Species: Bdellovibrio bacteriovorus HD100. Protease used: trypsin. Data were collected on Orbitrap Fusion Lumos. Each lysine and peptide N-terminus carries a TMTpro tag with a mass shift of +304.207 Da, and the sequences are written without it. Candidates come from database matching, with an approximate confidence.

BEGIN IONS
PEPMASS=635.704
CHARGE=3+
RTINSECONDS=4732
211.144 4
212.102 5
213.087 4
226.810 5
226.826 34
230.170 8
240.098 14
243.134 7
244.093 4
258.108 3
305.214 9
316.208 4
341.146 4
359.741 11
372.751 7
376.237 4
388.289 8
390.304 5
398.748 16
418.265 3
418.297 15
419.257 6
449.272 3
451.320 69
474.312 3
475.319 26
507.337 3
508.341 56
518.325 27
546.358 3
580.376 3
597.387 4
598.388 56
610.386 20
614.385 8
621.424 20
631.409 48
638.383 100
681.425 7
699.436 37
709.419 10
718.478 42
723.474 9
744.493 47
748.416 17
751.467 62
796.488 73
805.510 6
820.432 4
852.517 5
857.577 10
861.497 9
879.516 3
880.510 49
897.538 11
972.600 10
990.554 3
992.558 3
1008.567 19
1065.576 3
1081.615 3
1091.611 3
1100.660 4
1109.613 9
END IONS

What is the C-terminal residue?
K (lysine).

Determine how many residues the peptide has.
11 residues long.

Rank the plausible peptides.
1. LGYLEQTPTFK [confident, 99%]

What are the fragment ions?
240.098 int. EQ-H2O, 243.134 int. LE, 258.108 int. EQ, 305.214 intact tag, 390.304 a1, 398.748 y4++, 418.297 b1, 449.272 y5++, 451.320 y1, 475.319 b2, 580.376 y2-H2O, 598.388 y2, 610.386 a3, 638.383 b3, 681.425 y3-H2O, 699.436 y3, 723.474 a4, 751.467 b4, 796.488 y4, 852.517 a5, 880.510 b5, 897.538 y5, 990.554 b6-H2O, 1008.567 b6, 1081.615 a7, 1091.611 b7-H2O, 1109.613 b7
Probably mixed in: NVLLIDQSPIGK (3+, m/z 635.73): 508.341 y2, 518.325 b2, 621.424 y3, 631.409 b3, 718.478 y4, 744.493 b4, 805.510 y5, 857.577 b5, 972.600 b6, 1100.660 b7